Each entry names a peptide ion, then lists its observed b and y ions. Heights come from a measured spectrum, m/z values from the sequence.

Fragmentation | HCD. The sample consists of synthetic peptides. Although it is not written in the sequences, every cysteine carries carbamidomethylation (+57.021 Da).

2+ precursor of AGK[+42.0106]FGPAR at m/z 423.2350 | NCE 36
129.066 9 b2
175.119 26 y1
299.171 36 b3
343.209 9 y3
400.230 77 y4
547.299 100 y5
717.404 9 y6
774.426 8 y7

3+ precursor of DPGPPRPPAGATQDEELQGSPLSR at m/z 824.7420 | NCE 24
175.119 5 y1
213.087 8 b2
262.151 10 y2
270.108 6 b3
367.161 3 b4
372.704 5 y7²⁺
375.235 2 y3
429.246 6 y8²⁺
472.288 48 y4
493.767 2 y9²⁺
507.262 6 b11²⁺
557.786 8 b12²⁺
558.288 5 y10²⁺
559.320 20 y5
615.802 1 y11²⁺
616.341 100 y6
620.315 8 b6
621.815 14 b13²⁺
679.328 20 b14²⁺
679.831 18 y12²⁺
730.355 7 y13²⁺
743.850 24 b15²⁺
744.400 58 y7
794.384 7 y15²⁺
808.371 62 b16²⁺
857.484 31 y8
864.913 43 b17²⁺
885.458 3 b9
926.955 6 y18²⁺
928.942 36 b18²⁺
942.479 2 b10
957.453 10 b19²⁺
986.527 14 y9
1000.969 14 b20²⁺
1013.516 8 b11
1053.532 4 y20²⁺
1102.059 6 y21²⁺
1106.037 2 b22²⁺
1114.564 6 b12
1115.569 14 y10
1130.569 8 y22²⁺
1149.553 1 b23²⁺
1230.596 14 y11
1242.623 5 b13
1357.650 2 b14
1358.655 5 y12
1459.702 1 y13
1486.692 2 b15
1615.735 2 b16
1728.819 1 b17

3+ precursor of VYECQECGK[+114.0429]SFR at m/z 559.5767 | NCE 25
175.119 5 y1
263.139 31 b2
322.187 5 y2
326.182 1 y4²⁺
354.693 3 y5²⁺
392.182 4 b3
409.219 21 y3
434.708 7 y6²⁺
499.230 4 y7²⁺
552.212 1 b4
563.259 7 y8²⁺
634.755 9 b9²⁺
643.274 48 y9²⁺
680.271 3 b5
707.796 100 y10²⁺
789.327 82 y11²⁺
809.313 3 b6
868.409 19 y6
997.452 13 y7
1125.511 8 y8
1285.541 2 y9

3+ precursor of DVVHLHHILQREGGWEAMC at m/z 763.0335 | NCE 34
179.048 100 y1
215.103 8 b2
226.119 2 b4²⁺
310.089 25 y2
314.171 1 b3
381.126 2 y3
419.720 5 b7²⁺
451.230 24 b4
476.262 3 b8²⁺
564.314 17 b5
674.883 2 b11²⁺
701.373 10 b6
739.405 2 b12²⁺
767.916 1 b13²⁺
796.426 7 b14²⁺
838.432 7 b7
889.466 11 b15²⁺
951.516 4 b8
953.987 39 b16²⁺
989.506 21 b17²⁺
1055.026 2 b18²⁺
1064.600 2 b9
1336.577 2 y11

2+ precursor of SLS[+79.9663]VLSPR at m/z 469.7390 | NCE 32
175.119 17 y1
201.123 26 b2
236.648 2 y4²⁺
272.172 16 y2
359.204 55 y3
368.122 5 b3
472.288 100 y4
571.356 28 y5
738.355 17 y6

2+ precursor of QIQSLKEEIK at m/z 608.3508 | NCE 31
147.113 57 y1
242.150 35 b2
260.197 73 y2
370.208 11 b3
389.239 11 y3
423.750 5 y7²⁺
487.779 22 y8²⁺
518.282 27 y4
535.298 16 b9²⁺
544.322 19 y9²⁺
570.325 3 b5
646.377 46 y5
759.461 24 y6
827.462 5 b7
846.493 89 y7
956.505 32 b8
974.552 100 y8
1069.589 8 b9
1087.636 8 y9

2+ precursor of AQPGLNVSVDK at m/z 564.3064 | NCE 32
147.113 4 y1
200.103 41 b2
262.140 4 y2
361.208 2 y3
448.240 9 y4
464.759 100 y9²⁺
547.309 5 y5
661.352 9 y6
774.436 5 y7
831.457 15 y8
928.510 94 y9

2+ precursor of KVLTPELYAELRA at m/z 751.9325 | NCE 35
228.171 12 b2
246.156 3 y2
341.255 13 b3
359.240 26 y3
442.302 15 b4
488.283 4 y4
531.285 11 y9²⁺
559.320 8 y5
572.816 1 b10²⁺
581.809 2 y10²⁺
629.358 3 b11²⁺
722.383 13 y6
835.467 16 y7
964.510 7 y8
1061.563 100 y9
1144.625 2 b10
1162.610 26 y10
1275.694 32 y11
1374.763 5 y12

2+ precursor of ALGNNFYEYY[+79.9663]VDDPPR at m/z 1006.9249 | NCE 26
175.119 7 y1
185.128 3 b2
356.193 6 b4
369.224 100 y3
470.236 5 b5
484.251 9 y4
599.278 8 y5
617.304 9 b6
698.347 11 y6
780.367 4 b7
886.354 2 y13²⁺
914.864 3 y14²⁺
941.376 19 y7
971.406 3 y15²⁺
1104.440 29 y8
1233.482 14 y9
1315.503 4 b10
1396.546 36 y10
1543.614 13 y11
1644.625 3 b13

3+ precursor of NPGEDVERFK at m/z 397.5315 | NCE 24
147.113 3 y1
212.103 5 b2
225.645 5 y3²⁺
290.166 8 y4²⁺
294.181 3 y2
339.700 100 y5²⁺
397.214 35 y6²⁺
450.282 7 y3
461.735 8 y7²⁺
490.246 77 y8²⁺
513.194 3 b5
538.772 85 y9²⁺
579.325 17 y4
678.393 7 y5
793.420 7 y6
979.484 3 y8

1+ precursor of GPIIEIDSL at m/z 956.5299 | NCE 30
155.081 34 b2
219.134 8 y2
268.166 100 b3
381.250 35 b4
447.245 7 y4
510.292 79 b5
576.288 5 y5
623.376 26 b6
689.372 5 y6
738.403 11 b7
825.435 5 b8

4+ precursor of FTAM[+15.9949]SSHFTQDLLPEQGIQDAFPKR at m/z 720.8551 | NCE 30
175.119 10 y1
249.123 9 b2
309.690 2 y5²⁺
400.267 19 y3
431.233 5 y7²⁺
462.577 16 y12³⁺
516.285 5 y9²⁺
547.335 7 y4
580.315 7 y10²⁺
618.372 14 y5
635.264 42 b11²⁺
641.260 1 b6
644.836 3 y11²⁺
691.806 6 b12²⁺
693.362 100 y12²⁺
733.399 14 y6
748.348 2 b13²⁺
749.904 11 y13²⁺
778.319 5 b7
861.458 24 y7
878.099 7 y23³⁺
925.387 2 b8
974.542 2 y8
1031.563 16 y9
1159.622 7 y10
1269.521 9 b11
1288.664 2 y11
1382.604 7 b12
1385.717 14 y12
1495.689 5 b13

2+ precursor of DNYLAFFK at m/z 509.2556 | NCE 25
147.113 11 y1
230.077 69 b2
294.181 29 y2
393.140 26 b3
394.721 7 y6²⁺
441.250 29 y3
451.742 2 y7²⁺
506.225 5 b4
512.287 100 y4
577.262 3 b5
625.371 74 y5
724.330 2 b6
788.434 68 y6

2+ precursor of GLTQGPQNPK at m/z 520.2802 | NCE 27
147.113 4 y1
171.113 3 b2
244.166 22 y2
272.160 18 b3
358.208 8 y3
384.704 16 y7²⁺
400.219 14 b4
457.241 4 b5
583.320 27 y5
640.341 100 y6
768.400 45 y7
796.395 4 b8